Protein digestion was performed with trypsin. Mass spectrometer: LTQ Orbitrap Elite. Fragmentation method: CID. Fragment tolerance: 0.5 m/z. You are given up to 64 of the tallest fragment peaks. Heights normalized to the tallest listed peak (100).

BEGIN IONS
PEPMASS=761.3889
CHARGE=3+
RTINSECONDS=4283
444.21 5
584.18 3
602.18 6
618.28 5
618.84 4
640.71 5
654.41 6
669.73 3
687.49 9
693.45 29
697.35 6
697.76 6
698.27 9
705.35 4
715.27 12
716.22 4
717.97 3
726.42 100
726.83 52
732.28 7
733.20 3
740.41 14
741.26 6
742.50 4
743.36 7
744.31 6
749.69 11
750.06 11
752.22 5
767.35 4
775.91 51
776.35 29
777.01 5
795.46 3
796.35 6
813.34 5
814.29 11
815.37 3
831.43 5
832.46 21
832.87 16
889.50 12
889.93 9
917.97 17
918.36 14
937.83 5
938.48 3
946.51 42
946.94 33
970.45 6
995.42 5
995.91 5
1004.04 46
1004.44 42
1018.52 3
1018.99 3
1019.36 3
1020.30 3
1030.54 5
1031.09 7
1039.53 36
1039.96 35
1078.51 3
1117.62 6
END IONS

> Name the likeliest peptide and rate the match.
GFADGGNLVGNNLQTHLNALEK
Probability: 99%

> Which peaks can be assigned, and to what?
687.49 (y6) | 698.27 (y12(2+)) | 726.42 (y13(2+)) | 775.91 (y14(2+)) | 832.46 (y15(2+)) | 889.50 (y16(2+)) | 917.97 (y17(2+)) | 946.51 (y18(2+)) | 1039.53 (y20(2+)) | 693.45 (y20(3+)) | 732.28 (b8) | 831.43 (b9) | 602.18 (b7-NH3) | 715.27 (b8-NH3) | 813.34 (b9-H2O) | 814.29 (b9-NH3) | 1004.04 (y19(2+) or b20(2+)) | 716.22 (b8-NH3 M+1) | 733.20 (b8 M+1) | 815.37 (b9-NH3 M+1)